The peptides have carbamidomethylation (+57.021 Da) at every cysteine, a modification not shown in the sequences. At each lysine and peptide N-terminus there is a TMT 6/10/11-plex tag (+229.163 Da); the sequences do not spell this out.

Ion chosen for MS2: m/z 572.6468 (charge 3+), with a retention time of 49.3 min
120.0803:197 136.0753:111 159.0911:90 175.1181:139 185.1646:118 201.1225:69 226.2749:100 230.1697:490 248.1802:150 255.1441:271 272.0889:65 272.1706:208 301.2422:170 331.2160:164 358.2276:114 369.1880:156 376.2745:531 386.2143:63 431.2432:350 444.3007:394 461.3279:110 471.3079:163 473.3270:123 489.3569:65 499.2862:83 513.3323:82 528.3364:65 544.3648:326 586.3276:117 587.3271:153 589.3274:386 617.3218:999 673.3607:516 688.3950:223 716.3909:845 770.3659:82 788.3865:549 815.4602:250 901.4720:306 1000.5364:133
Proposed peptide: GGSWVVIDSSINPR, near certain, 99%
Chemical formula: C73[13C]4H123N20[15N]O23
Calculated monoisotopic mass: 1714.9205 Da
Precursor mass error: -1.1 ppm
Bond coverage: 10 of 13
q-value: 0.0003
Source protein: Acetyl-CoA carboxylase 1 (ACACA, Q13085)
Residues: 2090-2103
Order not shown by the fragments: G1-S3, S10-I11
Labelled peaks:
W immonium: 159.0911
y1: 175.1181
internal SI: 201.1225
cleaved tag: 230.1697
y2-NH3: 255.1441
y2: 272.1706
y3-NH3: 369.1880
y3: 386.2143
b3: 431.2432
y5: 586.3276
a4: 589.3274
b4: 617.3218
y6: 673.3607
a5: 688.3950
b5: 716.3909
y7: 788.3865
b6: 815.4602
y8: 901.4720
y9: 1000.5364

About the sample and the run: The biological material was derived from Homo sapiens. The study examines how the kinase MST4 drives osteosarcoma cell proliferation. SaOS-2 osteosarcoma cells overexpressing MST4 were compared with empty-vector control cells (three dish replicates each) by TMT-labelled quantitative proteomics, with follow-up PRM validation and siRNA knockdown of candidate proteins. Proteins were cut into peptides with trypsin. The instrument in this experiment was Orbitrap Fusion; ions were fragmented by HCD.